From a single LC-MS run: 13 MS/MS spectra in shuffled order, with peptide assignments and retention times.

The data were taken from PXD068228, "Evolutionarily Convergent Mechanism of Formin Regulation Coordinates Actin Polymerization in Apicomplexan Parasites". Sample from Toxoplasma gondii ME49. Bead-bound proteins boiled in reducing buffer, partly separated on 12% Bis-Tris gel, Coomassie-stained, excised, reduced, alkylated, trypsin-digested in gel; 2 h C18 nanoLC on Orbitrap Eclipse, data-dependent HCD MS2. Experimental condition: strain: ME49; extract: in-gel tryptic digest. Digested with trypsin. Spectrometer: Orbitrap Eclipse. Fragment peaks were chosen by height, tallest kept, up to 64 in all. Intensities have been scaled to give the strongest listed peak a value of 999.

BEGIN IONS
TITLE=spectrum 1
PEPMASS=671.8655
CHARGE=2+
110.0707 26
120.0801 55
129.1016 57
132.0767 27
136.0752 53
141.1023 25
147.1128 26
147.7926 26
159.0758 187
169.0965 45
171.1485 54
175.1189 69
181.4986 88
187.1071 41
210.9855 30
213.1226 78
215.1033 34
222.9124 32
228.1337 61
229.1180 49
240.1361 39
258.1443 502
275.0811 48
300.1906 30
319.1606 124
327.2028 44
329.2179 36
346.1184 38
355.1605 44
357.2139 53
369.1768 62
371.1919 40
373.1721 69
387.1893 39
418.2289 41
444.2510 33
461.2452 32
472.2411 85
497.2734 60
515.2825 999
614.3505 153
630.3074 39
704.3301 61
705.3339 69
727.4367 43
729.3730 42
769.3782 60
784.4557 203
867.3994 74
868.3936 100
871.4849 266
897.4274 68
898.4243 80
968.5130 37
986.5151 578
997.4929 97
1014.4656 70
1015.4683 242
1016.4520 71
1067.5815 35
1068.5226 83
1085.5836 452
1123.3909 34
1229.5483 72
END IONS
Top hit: TGVVDSGLVPVGDK, confident
Assigned peaks: y1 +K = 147.11 | y3 +GD = 319.16 | y4 +V = 418.23 | y5 +P = 515.28 | y6 +V = 614.35 | y7 +L = 727.44 | y8 +G = 784.46 | y9 +S = 871.48 | y10 +D = 986.52 | y11 +V = 1085.58 | b2 +TG = 159.08 | b3 +V = 258.14 | b4 +V = 357.21 | b5 +D = 472.24 | b8 +SGL = 729.37 | y1-H2O = 129.10 | y5-H2O = 497.27 | y10-H2O = 968.51 | y11-H2O = 1067.58 | b3-H2O = 240.14 | a4 = 329.22 | int. VD-CO = 187.11 | int. VD = 215.10 | int. PVGD = 369.18 | int. GVVD = 371.19 | int. DSGL = 373.17
Recorded at 59.2 min

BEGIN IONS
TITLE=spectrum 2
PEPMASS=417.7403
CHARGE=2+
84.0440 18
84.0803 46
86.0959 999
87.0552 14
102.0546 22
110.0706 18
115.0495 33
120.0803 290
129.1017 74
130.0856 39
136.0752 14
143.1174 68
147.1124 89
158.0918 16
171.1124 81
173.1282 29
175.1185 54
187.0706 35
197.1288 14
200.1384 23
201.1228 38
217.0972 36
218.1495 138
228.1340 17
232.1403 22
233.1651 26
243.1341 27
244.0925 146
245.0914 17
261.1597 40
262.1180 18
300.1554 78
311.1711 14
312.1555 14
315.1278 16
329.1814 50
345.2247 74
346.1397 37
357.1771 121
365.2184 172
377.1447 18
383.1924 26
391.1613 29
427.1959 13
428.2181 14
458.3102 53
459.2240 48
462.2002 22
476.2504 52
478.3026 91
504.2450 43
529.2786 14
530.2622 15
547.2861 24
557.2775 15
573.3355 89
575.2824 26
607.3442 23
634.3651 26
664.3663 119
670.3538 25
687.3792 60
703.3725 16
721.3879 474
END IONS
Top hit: LGGELFAK, confident
Assigned peaks: y1 +K = 147.11 | y2 +A = 218.15 | y3 +F = 365.22 | y4 +L = 478.30 | y5 +E = 607.34 | y6 +G = 664.37 | y7 +G = 721.39 | b2 +LG = 171.11 | b3 +G = 228.13 | b4 +E = 357.18 | y1-H2O = 129.10 | y1-NH3 = 130.09 | y2-NH3 = 201.12 | y7-H2O = 703.37 | b7-H2O = 670.35 | a2 = 143.12 | a3 = 200.14 | a4 = 329.18 | int. GG-CO = 87.06 | int. GG = 115.05 | int. GE = 187.07 | int. LF-CO = 233.17 | int. EL = 243.13 | int. GGE = 244.09 | int. LF = 261.16 | int. GEL = 300.16 | imm. E-H2O = 84.04 | imm. K-NH3 = 84.08 | imm. L/I = 86.10 | imm. E = 102.05 | imm. F = 120.08
Recorded at 43.3 min

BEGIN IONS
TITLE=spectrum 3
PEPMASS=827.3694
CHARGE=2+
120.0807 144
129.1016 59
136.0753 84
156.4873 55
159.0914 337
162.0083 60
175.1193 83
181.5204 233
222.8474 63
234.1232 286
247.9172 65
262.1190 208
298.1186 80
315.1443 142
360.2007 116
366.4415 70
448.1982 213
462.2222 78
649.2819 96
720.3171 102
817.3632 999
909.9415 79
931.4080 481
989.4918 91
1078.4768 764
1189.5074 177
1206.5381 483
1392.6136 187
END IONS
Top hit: NFWQFNPAC(+57.02)EANR, confident
Assigned peaks: y1 +R = 175.12 | y3 +AN = 360.20 | y5 +C(+57.02)E = 649.28 | y6 +A = 720.32 | y7 +P = 817.36 | y8 +N = 931.41 | y9 +F = 1078.48 | y10 +Q = 1206.54 | y11 +W = 1392.61 | b2 +NF = 262.12 | b3 +W = 448.20 | y10-NH3 = 1189.51 | a2 = 234.12 | int. WQ = 315.14 | imm. F = 120.08 | imm. W = 159.09
Recorded at 75.7 min

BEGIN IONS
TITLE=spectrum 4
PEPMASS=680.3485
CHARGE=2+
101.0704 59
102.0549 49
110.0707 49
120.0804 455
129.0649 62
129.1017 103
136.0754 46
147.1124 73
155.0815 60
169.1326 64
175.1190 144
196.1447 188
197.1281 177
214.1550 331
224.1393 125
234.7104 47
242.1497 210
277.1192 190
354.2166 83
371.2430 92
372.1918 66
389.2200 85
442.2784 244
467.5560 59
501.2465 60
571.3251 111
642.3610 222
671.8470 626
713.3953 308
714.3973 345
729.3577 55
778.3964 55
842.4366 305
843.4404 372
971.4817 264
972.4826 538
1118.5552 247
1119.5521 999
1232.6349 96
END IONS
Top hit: QLFEEAAEAPVR, confident
Assigned peaks: y1 +R = 175.12 | y3 +PV = 371.24 | y4 +A = 442.28 | y5 +E = 571.33 | y6 +A = 642.36 | y7 +A = 713.40 | y8 +E = 842.44 | y9 +E = 971.48 | y10 +F = 1118.56 | b2 +QL = 242.15 | b3 +F = 389.22 | y3-NH3 = 354.22 | b2-H2O = 224.14 | b3-NH3 = 372.19 | a1 = 101.07 | a2 = 214.16 | precursor-NH3++ = 671.85 | int. PV-CO = 169.13 | int. PV = 197.13 | int. FE = 277.12 | imm. E = 102.05 | imm. F = 120.08
Recorded at 57.7 min

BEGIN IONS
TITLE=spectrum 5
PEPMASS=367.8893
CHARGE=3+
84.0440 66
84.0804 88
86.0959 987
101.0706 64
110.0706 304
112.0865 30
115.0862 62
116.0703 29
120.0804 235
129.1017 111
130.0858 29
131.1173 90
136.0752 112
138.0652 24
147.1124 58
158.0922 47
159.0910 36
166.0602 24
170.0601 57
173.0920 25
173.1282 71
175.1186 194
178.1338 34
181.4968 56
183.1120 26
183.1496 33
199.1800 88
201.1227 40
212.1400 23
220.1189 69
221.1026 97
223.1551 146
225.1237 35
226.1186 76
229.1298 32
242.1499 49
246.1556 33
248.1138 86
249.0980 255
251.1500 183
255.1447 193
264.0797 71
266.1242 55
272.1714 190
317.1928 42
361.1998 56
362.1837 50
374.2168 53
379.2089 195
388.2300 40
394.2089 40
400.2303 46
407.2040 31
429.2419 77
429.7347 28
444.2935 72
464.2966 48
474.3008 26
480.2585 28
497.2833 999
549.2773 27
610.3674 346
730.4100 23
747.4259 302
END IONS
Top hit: ILQHLPQPR, confident
Assigned peaks: y1 +R = 175.12 | y2 +P = 272.17 | y3 +Q = 400.23 | y4 +P = 497.28 | y5 +L = 610.37 | y6 +H = 747.43 | y6++ = 374.22 | y1-NH3 = 158.09 | y2-NH3 = 255.14 | y4-NH3 = 480.26 | y7-NH3++ = 429.73 | a2 = 199.18 | int. HL-CO = 223.16 | int. PQ = 226.12 | int. LQ = 242.15 | int. HL = 251.15 | int. QH = 266.12 | int. LQH = 379.21 | imm. Q-NH3 = 84.04 | imm. L/I = 86.10 | imm. Q = 101.07 | imm. H = 110.07 | imm. R-NH3 = 112.09
Recorded at 27.6 min

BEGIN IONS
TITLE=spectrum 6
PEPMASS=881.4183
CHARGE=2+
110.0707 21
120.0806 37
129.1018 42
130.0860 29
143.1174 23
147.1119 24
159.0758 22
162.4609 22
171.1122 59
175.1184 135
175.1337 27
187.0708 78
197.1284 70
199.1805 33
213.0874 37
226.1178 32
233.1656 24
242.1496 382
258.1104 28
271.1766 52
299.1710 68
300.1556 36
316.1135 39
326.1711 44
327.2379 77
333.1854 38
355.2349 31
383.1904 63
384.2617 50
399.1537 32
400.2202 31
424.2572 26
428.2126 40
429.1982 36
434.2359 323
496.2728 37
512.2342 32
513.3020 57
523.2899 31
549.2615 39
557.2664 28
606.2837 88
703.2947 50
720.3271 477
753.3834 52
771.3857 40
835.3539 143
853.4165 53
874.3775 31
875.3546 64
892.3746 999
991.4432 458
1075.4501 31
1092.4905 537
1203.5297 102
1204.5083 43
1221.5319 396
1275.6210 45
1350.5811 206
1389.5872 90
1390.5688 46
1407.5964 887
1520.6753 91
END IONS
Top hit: AGLLGEETVGDNGDTSAR, confident
Assigned peaks: y1 +R = 175.12 | y3 +SA = 333.19 | y4 +T = 434.24 | y5 +D = 549.26 | y6 +G = 606.28 | y7 +N = 720.33 | y8 +D = 835.35 | y9 +G = 892.37 | y10 +V = 991.44 | y11 +T = 1092.49 | y12 +E = 1221.53 | y13 +E = 1350.58 | y14 +G = 1407.60 | y15 +L = 1520.68 | b3 +AGL = 242.15 | b4 +L = 355.23 | b8 = 771.39 | y7-NH3 = 703.29 | y9-NH3 = 875.35 | y12-H2O = 1203.53 | y12-NH3 = 1204.51 | y14-H2O = 1389.59 | y14-NH3 = 1390.57 | b6-H2O = 523.29 | b8-H2O = 753.38 | a4 = 327.24 | int. GL-CO = 143.12 | int. SA = 159.08 | int. GL = 171.11 | int. GE = 187.07 | int. LGE = 300.16 | int. GEE = 316.11 | int. LGEE = 429.20
Recorded at 50.5 min

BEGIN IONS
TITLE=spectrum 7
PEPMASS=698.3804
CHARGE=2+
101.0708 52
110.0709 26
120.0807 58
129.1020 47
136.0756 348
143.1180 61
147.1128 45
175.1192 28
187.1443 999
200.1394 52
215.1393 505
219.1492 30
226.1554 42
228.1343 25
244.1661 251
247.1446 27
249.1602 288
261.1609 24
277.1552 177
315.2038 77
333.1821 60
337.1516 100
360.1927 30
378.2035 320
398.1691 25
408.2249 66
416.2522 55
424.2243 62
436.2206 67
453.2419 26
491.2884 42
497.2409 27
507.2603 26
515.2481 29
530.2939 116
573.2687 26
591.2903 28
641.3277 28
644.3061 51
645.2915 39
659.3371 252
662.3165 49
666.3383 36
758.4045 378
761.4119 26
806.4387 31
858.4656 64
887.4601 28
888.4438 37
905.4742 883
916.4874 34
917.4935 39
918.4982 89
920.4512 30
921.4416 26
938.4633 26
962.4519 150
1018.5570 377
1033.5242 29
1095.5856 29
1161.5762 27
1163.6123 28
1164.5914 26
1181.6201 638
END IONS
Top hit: TIYLFVENTAPK, confident
Assigned peaks: y1 +K = 147.11 | y2 +P = 244.17 | y3 +A = 315.20 | y4 +T = 416.25 | y5 +N = 530.29 | y6 +E = 659.34 | y7 +V = 758.40 | y8 +F = 905.47 | y8++ = 453.24 | y9 +L = 1018.56 | y10 +Y = 1181.62 | b2 +TI = 215.14 | b3 +Y = 378.20 | b4 +L = 491.29 | y1-H2O = 129.10 | y2-H2O = 226.16 | y6-H2O = 641.33 | y8-H2O = 887.46 | y8-NH3 = 888.44 | y10-H2O = 1163.61 | y10-NH3 = 1164.59 | b3-H2O = 360.19 | a2 = 187.14 | int. FV-CO = 219.15 | int. FV = 247.14 | int. IY-CO = 249.16 | int. LF = 261.16 | int. IY = 277.16 | int. YLF = 424.22 | imm. F = 120.08 | imm. Y = 136.08
Recorded at 75.4 min

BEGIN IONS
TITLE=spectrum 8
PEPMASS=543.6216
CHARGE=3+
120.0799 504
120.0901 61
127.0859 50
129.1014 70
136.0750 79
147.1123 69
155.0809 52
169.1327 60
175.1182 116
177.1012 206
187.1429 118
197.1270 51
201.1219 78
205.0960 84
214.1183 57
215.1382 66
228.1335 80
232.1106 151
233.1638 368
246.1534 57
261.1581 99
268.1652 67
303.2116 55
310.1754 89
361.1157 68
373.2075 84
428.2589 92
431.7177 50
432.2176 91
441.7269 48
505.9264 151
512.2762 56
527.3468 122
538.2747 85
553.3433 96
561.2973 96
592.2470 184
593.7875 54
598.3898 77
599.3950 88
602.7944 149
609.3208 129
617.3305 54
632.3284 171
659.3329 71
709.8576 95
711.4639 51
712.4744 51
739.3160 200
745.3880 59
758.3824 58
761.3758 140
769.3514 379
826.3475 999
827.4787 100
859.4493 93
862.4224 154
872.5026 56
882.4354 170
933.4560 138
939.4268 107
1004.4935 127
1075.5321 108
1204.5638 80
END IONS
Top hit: LPTIEAAATEAEEKR, confident
Assigned peaks: y1 +R = 175.12 | y2 +K = 303.21 | y4 +EE = 561.30 | y5 +A = 632.33 | y6 +E = 761.38 | y7 +T = 862.42 | y7++ = 431.72 | y8 +A = 933.46 | y9 +A = 1004.49 | y10 +A = 1075.53 | y10++ = 538.27 | y11 +E = 1204.56 | y11++ = 602.79 | y12++ +I = 659.33 | y13++ +T = 709.86 | y14++ +P = 758.38 | y14+++ = 505.93 | y11-H2O++ = 593.79 | int. AAA = 214.12
Further peaks fit a co-eluting peptide: FLSFC(+57.02)GEAR, 2+, precursor 543.76. Ions: y2 = 246.15 | b2 = 261.16 | y4 = 432.22 | y5 = 592.25 | y6 = 739.32 | y7 = 826.35 | y8 = 939.43
Recorded at 53.5 min

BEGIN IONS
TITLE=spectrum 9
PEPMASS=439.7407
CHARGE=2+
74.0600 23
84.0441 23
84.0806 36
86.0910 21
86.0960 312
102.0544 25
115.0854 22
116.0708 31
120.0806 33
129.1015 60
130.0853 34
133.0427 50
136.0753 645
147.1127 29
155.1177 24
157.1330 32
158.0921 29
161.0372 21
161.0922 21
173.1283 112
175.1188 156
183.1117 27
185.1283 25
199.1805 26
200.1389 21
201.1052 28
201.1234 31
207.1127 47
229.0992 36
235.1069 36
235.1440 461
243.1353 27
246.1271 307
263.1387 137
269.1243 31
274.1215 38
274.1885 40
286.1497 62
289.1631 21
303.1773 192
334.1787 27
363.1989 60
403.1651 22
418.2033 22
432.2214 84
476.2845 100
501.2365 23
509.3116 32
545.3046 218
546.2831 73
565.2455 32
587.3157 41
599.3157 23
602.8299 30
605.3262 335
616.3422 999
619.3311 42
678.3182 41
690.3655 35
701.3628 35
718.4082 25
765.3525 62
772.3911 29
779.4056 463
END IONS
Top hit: VYALEQR, confident
Assigned peaks: y1 +R = 175.12 | y2 +Q = 303.18 | y3 +E = 432.22 | y4 +L = 545.30 | y5 +A = 616.34 | y6 +Y = 779.41 | b2 +VY = 263.14 | b3 +A = 334.18 | y1-NH3 = 158.09 | y2-NH3 = 286.15 | y5-NH3 = 599.32 | a2 = 235.14 | int. AL-CO = 157.13 | int. AL = 185.13 | int. YA-CO = 207.11 | int. YA = 235.11 | int. LE = 243.14 | imm. E-H2O = 84.04 | imm. L/I = 86.10 | imm. E = 102.05 | imm. Y = 136.08
Further peaks fit a co-eluting peptide: C(+57.02)IEISTR, 2+, precursor 439.72. Ions: b2 = 274.12 | y3 = 363.20 | b3 = 403.17 | y4 = 476.28 | y5 = 605.33 | y6 = 718.41
Recorded at 21.8 min

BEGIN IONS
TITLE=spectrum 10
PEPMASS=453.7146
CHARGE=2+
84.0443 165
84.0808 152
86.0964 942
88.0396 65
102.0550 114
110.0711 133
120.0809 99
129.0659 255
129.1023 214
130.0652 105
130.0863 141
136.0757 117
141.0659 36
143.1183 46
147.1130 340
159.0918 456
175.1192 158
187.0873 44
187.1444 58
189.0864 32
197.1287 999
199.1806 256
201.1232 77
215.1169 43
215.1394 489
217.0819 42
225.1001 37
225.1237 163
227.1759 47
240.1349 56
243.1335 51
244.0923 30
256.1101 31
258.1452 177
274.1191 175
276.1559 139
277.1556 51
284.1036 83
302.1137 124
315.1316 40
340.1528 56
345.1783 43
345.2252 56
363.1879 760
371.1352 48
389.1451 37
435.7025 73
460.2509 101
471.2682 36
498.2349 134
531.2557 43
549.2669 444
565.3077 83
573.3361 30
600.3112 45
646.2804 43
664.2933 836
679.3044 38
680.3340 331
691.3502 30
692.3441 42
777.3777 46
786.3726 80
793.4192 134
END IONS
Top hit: EIDWSEK, confident
Assigned peaks: y1 +K = 147.11 | y2 +E = 276.16 | y3 +S = 363.19 | y4 +W = 549.27 | y5 +D = 664.29 | y6 +I = 777.38 | b2 +EI = 243.13 | y1-H2O = 129.10 | y1-NH3 = 130.09 | y2-H2O = 258.15 | y3-H2O = 345.18 | y4-H2O = 531.26 | y5-H2O = 646.28 | b2-H2O = 225.12 | b3-H2O = 340.15 | a1 = 102.06 | a2 = 215.14 | int. SE-CO = 189.09 | int. SE = 217.08 | int. WS-H2O = 256.11 | int. WS = 274.12 | int. DW = 302.11 | int. DWS-H2O = 371.14 | int. DWS = 389.15 | imm. E-H2O = 84.04 | imm. K-NH3 = 84.08 | imm. L/I = 86.10 | imm. D = 88.04 | imm. W = 159.09
Recorded at 30.2 min

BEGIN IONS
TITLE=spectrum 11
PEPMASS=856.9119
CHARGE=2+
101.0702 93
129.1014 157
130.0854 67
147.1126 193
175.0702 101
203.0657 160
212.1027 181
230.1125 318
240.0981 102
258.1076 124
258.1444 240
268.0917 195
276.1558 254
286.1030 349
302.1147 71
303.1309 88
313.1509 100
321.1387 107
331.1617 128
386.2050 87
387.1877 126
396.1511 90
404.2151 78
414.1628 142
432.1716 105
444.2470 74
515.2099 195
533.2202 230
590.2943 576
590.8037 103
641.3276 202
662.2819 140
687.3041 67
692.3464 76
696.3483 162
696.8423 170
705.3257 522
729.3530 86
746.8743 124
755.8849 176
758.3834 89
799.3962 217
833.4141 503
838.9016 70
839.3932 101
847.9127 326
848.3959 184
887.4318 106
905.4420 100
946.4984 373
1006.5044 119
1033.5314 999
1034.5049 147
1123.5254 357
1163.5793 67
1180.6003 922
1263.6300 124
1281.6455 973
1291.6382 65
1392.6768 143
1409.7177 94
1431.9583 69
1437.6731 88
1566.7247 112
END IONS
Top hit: DSTQTFSLKDWQEK, confident
Assigned peaks: y1 +K = 147.11 | y2 +E = 276.16 | y3 +Q = 404.22 | y4 +W = 590.29 | y5 +D = 705.33 | y6 +K = 833.41 | y7 +L = 946.50 | y8 +S = 1033.53 | y9 +F = 1180.60 | y9++ = 590.80 | y10 +T = 1281.65 | y10++ = 641.33 | y11 +Q = 1409.72 | y12++ +T = 755.88 | y13++ +S = 799.40 | b2 +DS = 203.07 | b4 +TQ = 432.17 | b5 +T = 533.22 | b10 = 1123.53 | b12 +WQ = 1437.67 | b13 +E = 1566.72 | y1-H2O = 129.10 | y1-NH3 = 130.09 | y2-H2O = 258.14 | y3-H2O = 386.21 | y3-NH3 = 387.19 | y5-H2O = 687.30 | y9-NH3 = 1163.58 | y10-H2O = 1263.63 | y11-NH3 = 1392.68 | y11-H2O++ = 696.35 | y11-NH3++ = 696.84 | y12-H2O++ = 746.87 | b3-H2O = 286.10 | b4-H2O = 414.16 | b5-H2O = 515.21 | b6-H2O = 662.28 | a2 = 175.07 | precursor-H2O++ = 847.91 | precursor-NH3++ = 848.40 | int. TQ-H2O = 212.10 | int. TQ = 230.11 | int. QE-H2O = 240.10 | int. QE = 258.11 | int. DW = 302.11 | int. TQT-H2O = 313.15 | int. TQT = 331.16 | int. SLKD = 444.25 | imm. Q = 101.07
Recorded at 61.8 min

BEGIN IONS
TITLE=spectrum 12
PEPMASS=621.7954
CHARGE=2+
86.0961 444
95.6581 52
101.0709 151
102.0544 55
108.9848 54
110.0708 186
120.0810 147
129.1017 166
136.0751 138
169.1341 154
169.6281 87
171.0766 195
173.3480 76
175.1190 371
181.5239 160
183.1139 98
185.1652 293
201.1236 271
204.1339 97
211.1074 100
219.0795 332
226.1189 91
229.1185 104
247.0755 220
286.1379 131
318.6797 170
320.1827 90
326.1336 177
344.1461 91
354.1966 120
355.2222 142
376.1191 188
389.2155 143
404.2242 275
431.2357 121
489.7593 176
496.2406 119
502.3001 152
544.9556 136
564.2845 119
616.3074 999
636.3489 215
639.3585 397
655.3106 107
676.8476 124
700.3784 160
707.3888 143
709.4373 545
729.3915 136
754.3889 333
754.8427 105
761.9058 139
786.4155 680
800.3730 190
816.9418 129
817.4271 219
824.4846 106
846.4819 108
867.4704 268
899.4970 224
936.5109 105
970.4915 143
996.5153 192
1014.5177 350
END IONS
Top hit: DMELDHLVDR, confident
Assigned peaks: y1 +R = 175.12 | y3 +VD = 389.22 | y4 +L = 502.30 | y5 +H = 639.36 | y5++ = 320.18 | y6 +D = 754.39 | y7 +L = 867.47 | y8 +E = 996.52 | y9++ +M = 564.28 | b2 +DM = 247.08 | b3 +E = 376.12 | y8-H2O++ = 489.76 | a2 = 219.08 | imm. L/I = 86.10 | imm. E = 102.05 | imm. H = 110.07
Recorded at 61.4 min

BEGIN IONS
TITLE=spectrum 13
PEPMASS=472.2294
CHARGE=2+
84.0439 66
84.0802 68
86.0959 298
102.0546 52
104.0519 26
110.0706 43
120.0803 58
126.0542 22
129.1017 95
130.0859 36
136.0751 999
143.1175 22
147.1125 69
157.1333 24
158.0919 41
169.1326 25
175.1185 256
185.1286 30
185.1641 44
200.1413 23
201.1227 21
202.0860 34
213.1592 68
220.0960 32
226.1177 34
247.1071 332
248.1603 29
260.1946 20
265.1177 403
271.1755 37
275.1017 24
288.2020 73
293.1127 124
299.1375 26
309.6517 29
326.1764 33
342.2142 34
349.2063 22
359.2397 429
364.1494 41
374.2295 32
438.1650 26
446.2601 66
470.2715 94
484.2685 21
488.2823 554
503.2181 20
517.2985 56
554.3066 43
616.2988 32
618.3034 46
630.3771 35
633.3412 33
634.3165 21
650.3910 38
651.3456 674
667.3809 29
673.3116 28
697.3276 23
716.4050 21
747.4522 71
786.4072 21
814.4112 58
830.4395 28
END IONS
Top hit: EYYEALR, confident
Assigned peaks: y1 +R = 175.12 | y2 +L = 288.20 | y3 +A = 359.24 | y4 +E = 488.28 | y5 +Y = 651.35 | y5++ = 326.18 | y6 +Y = 814.41 | b2 +EY = 293.11 | y1-NH3 = 158.09 | y2-NH3 = 271.18 | y3-NH3 = 342.21 | y4-H2O = 470.27 | y5-H2O = 633.34 | y5-NH3 = 634.32 | b2-H2O = 275.10 | b3-H2O = 438.17 | a1 = 102.05 | a2 = 265.12 | int. AL-CO = 157.13 | int. AL = 185.13 | int. YEA = 364.15 | imm. E-H2O = 84.04 | imm. L/I = 86.10 | imm. Y = 136.08
Further peaks fit a co-eluting peptide: GLKSDGDLIAPTTK, 3+, precursor 472.60. Ions: y1 = 147.11 | y2 = 248.16 | y3 = 349.21 | y4 = 446.26 | y5 = 517.30 | y6 = 630.38 | b7 = 673.31
Recorded at 33.7 min